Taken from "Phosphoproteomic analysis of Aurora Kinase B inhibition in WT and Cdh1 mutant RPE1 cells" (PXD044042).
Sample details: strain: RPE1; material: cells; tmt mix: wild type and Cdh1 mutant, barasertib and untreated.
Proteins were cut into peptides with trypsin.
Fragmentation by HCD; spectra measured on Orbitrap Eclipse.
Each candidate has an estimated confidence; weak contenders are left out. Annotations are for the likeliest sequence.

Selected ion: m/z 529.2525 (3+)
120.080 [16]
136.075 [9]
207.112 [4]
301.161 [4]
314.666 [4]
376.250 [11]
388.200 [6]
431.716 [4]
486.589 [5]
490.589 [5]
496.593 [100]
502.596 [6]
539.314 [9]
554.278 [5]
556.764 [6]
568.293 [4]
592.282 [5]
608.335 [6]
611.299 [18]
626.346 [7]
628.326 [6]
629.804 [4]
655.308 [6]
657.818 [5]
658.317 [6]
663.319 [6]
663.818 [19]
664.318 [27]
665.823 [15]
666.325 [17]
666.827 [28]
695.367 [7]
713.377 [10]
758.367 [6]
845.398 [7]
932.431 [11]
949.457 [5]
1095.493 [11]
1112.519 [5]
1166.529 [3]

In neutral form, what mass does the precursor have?
Neutral mass = 3 × (m/z − 1.00728) = 1584.736 Da.

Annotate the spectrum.
376.250 → b1
539.314 → b2
626.346 → b3
713.377 → b4
301.161 → y3-H3PO4
628.326 → y7-H3PO4
314.666 → y7-H3PO4++
388.200 → y8-H3PO4++
431.716 → y9-H3PO4++
949.457 → y10-H3PO4
1112.519 → y11-H3PO4
556.764 → y11-H3PO4++
608.335 → b3-H2O
695.367 → b4-H2O
496.593 → precursor-H3PO4+++
120.080 → immonium F
136.075 → immonium Y

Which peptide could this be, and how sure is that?
[TMTpro]-AYSSFGGGRGS[Phospho]R 99%

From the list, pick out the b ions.
b1, b2, b3 and b4.

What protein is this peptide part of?
Eukaryotic translation initiation factor 4H (EIF4H, Q15056), residues 11 to 22.

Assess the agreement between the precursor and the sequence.
Calculation gives m/z 529.2530, hence an error of -0.9 ppm.